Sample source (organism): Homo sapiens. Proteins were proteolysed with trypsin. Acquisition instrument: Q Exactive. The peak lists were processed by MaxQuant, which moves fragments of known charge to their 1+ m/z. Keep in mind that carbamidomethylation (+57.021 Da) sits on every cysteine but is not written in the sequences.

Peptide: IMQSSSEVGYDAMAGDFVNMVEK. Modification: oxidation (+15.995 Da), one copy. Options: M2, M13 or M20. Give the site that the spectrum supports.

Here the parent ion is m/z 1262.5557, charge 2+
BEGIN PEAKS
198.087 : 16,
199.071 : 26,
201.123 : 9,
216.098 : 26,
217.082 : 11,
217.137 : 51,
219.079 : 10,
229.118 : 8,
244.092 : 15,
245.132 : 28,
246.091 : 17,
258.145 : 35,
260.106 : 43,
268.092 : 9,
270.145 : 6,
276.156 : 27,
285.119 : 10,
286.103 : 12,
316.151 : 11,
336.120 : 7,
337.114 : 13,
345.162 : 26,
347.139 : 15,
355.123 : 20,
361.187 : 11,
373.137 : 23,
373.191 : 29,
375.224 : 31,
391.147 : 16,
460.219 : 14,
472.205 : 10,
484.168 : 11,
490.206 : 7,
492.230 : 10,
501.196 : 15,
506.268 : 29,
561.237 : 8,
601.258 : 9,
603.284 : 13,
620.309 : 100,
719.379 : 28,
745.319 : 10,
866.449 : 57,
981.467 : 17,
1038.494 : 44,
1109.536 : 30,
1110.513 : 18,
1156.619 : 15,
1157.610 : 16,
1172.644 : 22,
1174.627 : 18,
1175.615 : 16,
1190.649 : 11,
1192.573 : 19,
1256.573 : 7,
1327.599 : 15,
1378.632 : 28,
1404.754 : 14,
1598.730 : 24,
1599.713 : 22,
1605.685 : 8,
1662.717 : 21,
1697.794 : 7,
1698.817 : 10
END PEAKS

Localized to M13: IMQSSSEVGYDAM(ox)AGDFVNMVEK. Compatible with y(5) at 620.309, y(7) at 866.449 and y(9) at 1038.494: M13. Not compatible: M20. For b(2) at 245.132, b(3) at 373.191 and y(15) at 1662.717, M13 gives a match and placement on M2 gives none.

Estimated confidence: very high
Fragment assignments:
m/z 276.156: y(2)
m/z 375.224: y(3)
m/z 506.268: y(4)
m/z 620.309: y(5)
m/z 719.379: y(6)
m/z 866.449: y(7)
m/z 981.467: y(8)
m/z 1038.494: y(9)
m/z 1109.536: y(10)
m/z 1256.573: y(11)
m/z 1327.599: y(12)
m/z 1605.685: y(14)
m/z 1662.717: y(15)
m/z 245.132: b(2)
m/z 373.191: b(3)
m/z 460.219: b(4)
m/z 258.145: y(2)-H2O
m/z 603.284: y(5)-NH3
m/z 1192.573: y(11)-CH4SO
m/z 1378.632: y(13)-CH4SO
m/z 1697.794: y(16)-CH4SO
m/z 745.319: b(7)-H2O
m/z 217.137: a(2)
m/z 198.087: int(QS-H2O)
m/z 199.071: int(SE-H2O)
m/z 201.123: int(EV-CO)
m/z 216.098: int(QS)
m/z 217.082: int(SE)
m/z 219.079: int(AM(ox))
m/z 229.118: int(EV)
m/z 244.092: int(AGD)
m/z 246.091: int(NM)
m/z 260.106: int(MQ)
m/z 316.151: int(SEV)
m/z 336.120: int(GYD)
m/z 345.162: int(VNM)
m/z 347.139: int(MQS)
m/z 361.187: int(FVN)
m/z 391.147: int(SSSE)
m/z 492.230: int(FVNM)